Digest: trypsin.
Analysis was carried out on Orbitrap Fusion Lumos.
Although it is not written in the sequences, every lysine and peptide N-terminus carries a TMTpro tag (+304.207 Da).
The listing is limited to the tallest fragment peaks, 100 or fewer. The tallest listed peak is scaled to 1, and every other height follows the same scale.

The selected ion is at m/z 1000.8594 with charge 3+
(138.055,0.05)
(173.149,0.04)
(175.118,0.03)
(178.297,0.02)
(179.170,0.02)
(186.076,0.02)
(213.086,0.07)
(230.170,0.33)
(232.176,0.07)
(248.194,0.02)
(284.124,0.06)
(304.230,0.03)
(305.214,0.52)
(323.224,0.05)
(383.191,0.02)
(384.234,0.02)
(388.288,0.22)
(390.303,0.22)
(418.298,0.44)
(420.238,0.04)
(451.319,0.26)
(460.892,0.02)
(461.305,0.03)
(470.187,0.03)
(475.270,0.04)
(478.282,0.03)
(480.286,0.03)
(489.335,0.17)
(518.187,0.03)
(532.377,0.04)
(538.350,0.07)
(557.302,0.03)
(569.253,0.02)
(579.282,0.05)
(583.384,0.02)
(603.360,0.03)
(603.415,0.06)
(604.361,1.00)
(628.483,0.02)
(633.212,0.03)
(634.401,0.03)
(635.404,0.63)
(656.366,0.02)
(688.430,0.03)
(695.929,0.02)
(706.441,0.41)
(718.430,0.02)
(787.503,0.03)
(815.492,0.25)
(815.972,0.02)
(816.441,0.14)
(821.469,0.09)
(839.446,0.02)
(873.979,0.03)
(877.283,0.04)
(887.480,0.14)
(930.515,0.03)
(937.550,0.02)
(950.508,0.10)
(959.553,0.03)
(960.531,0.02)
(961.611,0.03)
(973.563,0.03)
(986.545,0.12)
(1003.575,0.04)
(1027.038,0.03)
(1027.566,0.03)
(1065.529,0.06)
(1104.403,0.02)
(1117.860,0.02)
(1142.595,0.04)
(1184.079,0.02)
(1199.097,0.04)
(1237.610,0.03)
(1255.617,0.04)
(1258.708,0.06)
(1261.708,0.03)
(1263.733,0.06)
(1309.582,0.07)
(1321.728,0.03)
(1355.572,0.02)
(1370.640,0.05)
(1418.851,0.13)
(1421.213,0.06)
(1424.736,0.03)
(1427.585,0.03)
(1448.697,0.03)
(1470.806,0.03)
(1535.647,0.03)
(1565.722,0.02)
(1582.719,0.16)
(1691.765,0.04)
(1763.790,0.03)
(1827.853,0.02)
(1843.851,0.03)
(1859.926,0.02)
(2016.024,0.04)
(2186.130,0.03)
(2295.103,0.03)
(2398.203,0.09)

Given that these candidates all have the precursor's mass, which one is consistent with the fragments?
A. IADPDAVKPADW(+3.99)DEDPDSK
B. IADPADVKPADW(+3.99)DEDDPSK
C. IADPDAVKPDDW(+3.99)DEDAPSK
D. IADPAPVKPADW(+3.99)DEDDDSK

C.

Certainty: 90%
Fragment assignments: 213.086 int. DP, 284.124 int. ADP, 305.214 intact tag, 383.191 int. PDAV, 390.303 a1, 418.298 b1, 451.319 y1, 489.335 b2, 518.187 int. PDDW(+3.99), 532.377 int. VK, 538.350 y2, 603.415 int. AVK, 604.361 b3, 633.212 int. PDDW(+3.99)D, 635.404 y3, 688.430 y4-H2O, 706.441 y4, 815.492 int. PDAVK, 815.972 b10^2, 816.441 b5, 821.469 y5, 887.480 b6, 950.508 y6, 986.545 b7, 1065.529 y7, 1199.097 y16^2, 1237.610 y8-H2O, 1255.617 y8, 1370.640 y9, 1418.851 b8, 1582.719 y11, 2295.103 b15